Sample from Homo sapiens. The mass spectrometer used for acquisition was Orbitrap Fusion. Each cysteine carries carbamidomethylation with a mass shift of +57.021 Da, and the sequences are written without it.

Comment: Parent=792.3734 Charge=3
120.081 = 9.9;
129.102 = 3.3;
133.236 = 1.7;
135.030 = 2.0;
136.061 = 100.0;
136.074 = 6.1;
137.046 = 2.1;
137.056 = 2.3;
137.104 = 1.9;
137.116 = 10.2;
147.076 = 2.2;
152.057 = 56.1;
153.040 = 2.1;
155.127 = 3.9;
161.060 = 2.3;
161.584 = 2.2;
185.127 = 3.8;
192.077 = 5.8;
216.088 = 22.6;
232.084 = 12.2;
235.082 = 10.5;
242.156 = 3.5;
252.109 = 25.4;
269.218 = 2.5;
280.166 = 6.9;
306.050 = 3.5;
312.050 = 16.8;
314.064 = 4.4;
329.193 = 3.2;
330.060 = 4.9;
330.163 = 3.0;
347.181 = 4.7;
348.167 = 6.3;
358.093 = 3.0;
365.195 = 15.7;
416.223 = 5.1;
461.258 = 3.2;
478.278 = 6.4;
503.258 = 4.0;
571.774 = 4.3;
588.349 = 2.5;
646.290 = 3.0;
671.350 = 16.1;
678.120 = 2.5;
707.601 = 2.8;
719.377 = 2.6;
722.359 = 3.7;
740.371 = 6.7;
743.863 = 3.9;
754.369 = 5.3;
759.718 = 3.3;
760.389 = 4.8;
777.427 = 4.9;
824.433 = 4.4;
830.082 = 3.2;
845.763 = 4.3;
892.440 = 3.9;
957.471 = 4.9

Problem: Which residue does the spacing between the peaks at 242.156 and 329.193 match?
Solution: Peak-to-peak difference 87.037; matches serine (S), residue mass 87.032.

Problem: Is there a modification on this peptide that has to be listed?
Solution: Yes, the following: phosphorylation on S10, a heavy SILAC label on K13, phosphorylation on S14 and a heavy SILAC label on K21.

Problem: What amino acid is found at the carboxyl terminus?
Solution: The residue is lysine (K).

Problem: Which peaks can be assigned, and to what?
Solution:
  155.127 y(1)+
  242.156 y(2)+
  329.193 y(3)+
  416.223 y(4)+
  503.258 y(5)+
  671.350 y(7)+
  571.774 y(11)++
  754.369 y(20)+++
  252.109 b(2)+
  365.195 b(3)+
  478.278 b(4)+
  824.433 b(7)+
  137.116 y(1)-H2O+
  740.371 y(8)-H3PO4+
  235.082 b(2)-NH3+
  347.181 b(3)-H2O+
  348.167 b(3)-NH3+
  461.258 b(4)-NH3+
  760.389 b(13)-H2O++
  759.718 precursor-H3PO4+++
  120.081 immonium F

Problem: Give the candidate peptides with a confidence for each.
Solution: NHLLQFALES(+79.97)PAK(+8.01)S(+79.97)PASSSSK(+8.01) 99%